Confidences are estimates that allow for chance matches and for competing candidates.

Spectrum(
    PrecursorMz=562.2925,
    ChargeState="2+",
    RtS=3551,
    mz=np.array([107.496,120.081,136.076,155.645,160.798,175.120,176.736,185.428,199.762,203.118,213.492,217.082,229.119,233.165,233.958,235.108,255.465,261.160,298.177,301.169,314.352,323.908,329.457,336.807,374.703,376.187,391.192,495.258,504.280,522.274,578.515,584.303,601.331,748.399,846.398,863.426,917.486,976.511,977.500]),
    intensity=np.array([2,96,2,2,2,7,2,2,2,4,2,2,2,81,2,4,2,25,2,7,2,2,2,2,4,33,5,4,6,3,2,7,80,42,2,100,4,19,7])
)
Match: FLDFPLSER - 0.99
PTMs: none; Precursor error: -0.5 ppm; Backbone bonds with an ion: 7 of 8; Measured neutral mass: 1122.570 Da; Order not shown by the fragments: S7-E8
Matched peaks: 120.081 -> immonium F | 175.120 -> y1 | 217.082 -> internal-SE | 229.119 -> internal-LD | 233.165 -> a2 | 261.160 -> b2 | 298.177 -> internal-PLS | 301.169 -> y5++ | 374.703 -> y6++ | 376.187 -> b3 | 391.192 -> y3 | 504.280 -> y4 | 584.303 -> y5-NH3 | 601.331 -> y5 | 748.399 -> y6 | 846.398 -> y7-NH3 | 863.426 -> y7 | 976.511 -> y8

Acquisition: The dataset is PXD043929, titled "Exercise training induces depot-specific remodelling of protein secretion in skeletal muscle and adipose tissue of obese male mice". The sample was prepared from Mus musculus. Sample conditions: material: visceral (epididymal) adipose tissue explant secretome; treatment: exercise training; health: obese; medium: EX-CELL 325 PF CHO serum-free medium. Protease for the digest: trypsin.